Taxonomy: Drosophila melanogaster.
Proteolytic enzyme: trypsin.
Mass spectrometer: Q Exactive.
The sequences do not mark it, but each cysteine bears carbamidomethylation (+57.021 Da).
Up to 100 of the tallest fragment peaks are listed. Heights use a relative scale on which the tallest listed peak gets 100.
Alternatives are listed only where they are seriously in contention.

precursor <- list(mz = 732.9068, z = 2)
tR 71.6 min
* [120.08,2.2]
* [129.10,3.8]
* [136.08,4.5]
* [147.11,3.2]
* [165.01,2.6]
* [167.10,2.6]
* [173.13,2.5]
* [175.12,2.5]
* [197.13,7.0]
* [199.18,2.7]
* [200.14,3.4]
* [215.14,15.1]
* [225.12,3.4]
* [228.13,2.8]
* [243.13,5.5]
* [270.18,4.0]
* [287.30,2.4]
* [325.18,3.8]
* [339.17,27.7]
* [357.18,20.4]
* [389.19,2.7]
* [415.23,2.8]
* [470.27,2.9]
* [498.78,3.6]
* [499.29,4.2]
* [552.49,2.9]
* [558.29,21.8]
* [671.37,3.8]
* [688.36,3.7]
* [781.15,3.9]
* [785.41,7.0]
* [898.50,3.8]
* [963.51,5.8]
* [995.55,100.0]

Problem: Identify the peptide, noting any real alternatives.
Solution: ELNLPLNLPAGGEK, probability 0.99

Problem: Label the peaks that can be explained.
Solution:
  147.11 y1+
  558.29 y6+
  671.37 y7+
  785.41 y8+
  898.50 y9+
  995.55 y10+
  243.13 b2+
  357.18 b3+
  470.27 b4+
  129.10 y1-H2O+
  225.12 b2-H2O+
  339.17 b3-H2O+
  215.14 a2+
  200.14 internal LN-CO
  228.13 internal LN
  325.18 internal NLP

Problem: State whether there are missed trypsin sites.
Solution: Missed sites: 0.

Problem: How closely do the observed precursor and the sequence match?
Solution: The error is +0.4 ppm, given a calculated m/z of 732.9065.

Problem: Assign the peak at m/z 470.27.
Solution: The ion b4+ accounts for m/z 470.27: the first 4 residues (ELNL), charge 1+.